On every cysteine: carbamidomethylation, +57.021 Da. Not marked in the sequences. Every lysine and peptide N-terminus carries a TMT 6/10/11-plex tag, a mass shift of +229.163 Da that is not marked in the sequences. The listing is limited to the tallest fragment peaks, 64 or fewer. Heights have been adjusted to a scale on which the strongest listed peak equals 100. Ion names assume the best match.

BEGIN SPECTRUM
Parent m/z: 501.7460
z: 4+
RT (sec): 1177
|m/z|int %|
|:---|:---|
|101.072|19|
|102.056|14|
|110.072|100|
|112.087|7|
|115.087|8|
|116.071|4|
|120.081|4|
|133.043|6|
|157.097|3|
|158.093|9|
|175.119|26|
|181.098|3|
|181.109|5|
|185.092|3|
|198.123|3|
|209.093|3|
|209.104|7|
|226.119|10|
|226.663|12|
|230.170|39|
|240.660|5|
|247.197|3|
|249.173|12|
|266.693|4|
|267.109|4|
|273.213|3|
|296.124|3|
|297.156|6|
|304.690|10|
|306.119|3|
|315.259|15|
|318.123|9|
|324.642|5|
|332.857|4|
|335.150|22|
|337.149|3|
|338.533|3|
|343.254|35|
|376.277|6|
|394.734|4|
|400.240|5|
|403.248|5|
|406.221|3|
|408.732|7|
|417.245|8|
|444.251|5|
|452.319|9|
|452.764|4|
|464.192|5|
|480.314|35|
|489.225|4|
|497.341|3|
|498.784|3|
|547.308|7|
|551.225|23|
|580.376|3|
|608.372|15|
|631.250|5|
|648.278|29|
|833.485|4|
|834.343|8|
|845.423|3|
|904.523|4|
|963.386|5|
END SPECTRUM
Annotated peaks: 175.119 y(1)+, 335.150 y(2)+, 464.192 y(3)+, 551.225 y(4)+, 648.278 y(5)+, 324.642 y(5)++, 834.343 y(7)+, 963.386 y(8)+, 343.254 b(1)+, 480.314 b(2)+, 240.660 b(2)++, 608.372 b(3)+, 304.690 b(3)++, 833.485 b(5)+, 417.245 b(5)++, 904.523 b(6)+, 452.764 b(6)++, 158.093 y(1)-NH3+, 318.123 y(2)-NH3+, 267.109 y(4)-H2O++, 631.250 y(5)-NH3+, 408.732 b(5)-NH3++, 444.251 b(6)-NH3++, 315.259 a(1)+, 452.319 a(2)+, 580.376 a(3)+, 157.097 int. PS-CO, 181.109 int. AH-CO, 185.092 int. PS, 198.123 int. QP-CO, 209.104 int. AH, 226.119 int. QP, 297.156 int. PQA, 101.072 imm(Q), 102.056 imm(E), 110.072 imm(H), 112.087 imm(R-NH3), 133.043 imm(C(cam)), 230.170 intact tag
Assignment: IHQPQAHEGEPSECR
Reliability: near certain
Modified residues: only the fixed ones; Theoretical neutral mass: 2002.9482 Da; Precursor mass error: +3.3 ppm; Matched intensity: 82%; Bond coverage: 12 of 14; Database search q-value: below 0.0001; Source protein: Papilin (Papln, Q9EPX2); Taxon: Mus musculus; Neutral mass: 2002.955 Da; Order taken from the database: P4-Q5, G9-E10

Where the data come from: The sample analysed here came from Mus musculus. Experimental condition: material: skeletal muscle. Cleavage enzyme: trypsin. MS instrument: Q Exactive HF.